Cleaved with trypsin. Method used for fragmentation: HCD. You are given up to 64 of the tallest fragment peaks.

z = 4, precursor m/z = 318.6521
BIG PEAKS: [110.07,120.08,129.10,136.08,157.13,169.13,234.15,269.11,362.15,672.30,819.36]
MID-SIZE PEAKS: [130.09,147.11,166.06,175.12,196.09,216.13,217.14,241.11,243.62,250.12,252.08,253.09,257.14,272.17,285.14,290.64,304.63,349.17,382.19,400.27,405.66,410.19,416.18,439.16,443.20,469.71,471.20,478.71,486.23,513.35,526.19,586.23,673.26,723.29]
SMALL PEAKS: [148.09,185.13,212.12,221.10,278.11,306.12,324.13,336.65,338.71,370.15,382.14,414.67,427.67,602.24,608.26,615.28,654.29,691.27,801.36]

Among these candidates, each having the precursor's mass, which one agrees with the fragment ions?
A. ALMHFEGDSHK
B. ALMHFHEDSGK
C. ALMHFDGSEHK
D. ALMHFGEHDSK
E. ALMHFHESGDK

D, ALMHFGEHDSK.

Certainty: 99%
Ion assignments: imm H (110.07); imm F (120.08); y1-H2O (129.10); y1-NH3 (130.09); y1 (147.11); a2 (157.13); b2 (185.13); y2-H2O (216.13); y2 (234.15); y4^2 (243.62); internal GEH-H2O (306.12); internal GEH (324.13); y6^2 (336.65); y3 (349.17); internal EHD (382.14); internal LMH (382.19); y7^2 (410.19); internal MHF (416.18); internal GEHD (439.16); y8-H2O^2 (469.71); internal HFGE (471.20); y8^2 (478.71); y4 (486.23); y5 (615.28); y6-H2O (654.29); y6 (672.30); y7-H2O (801.36); y7 (819.36)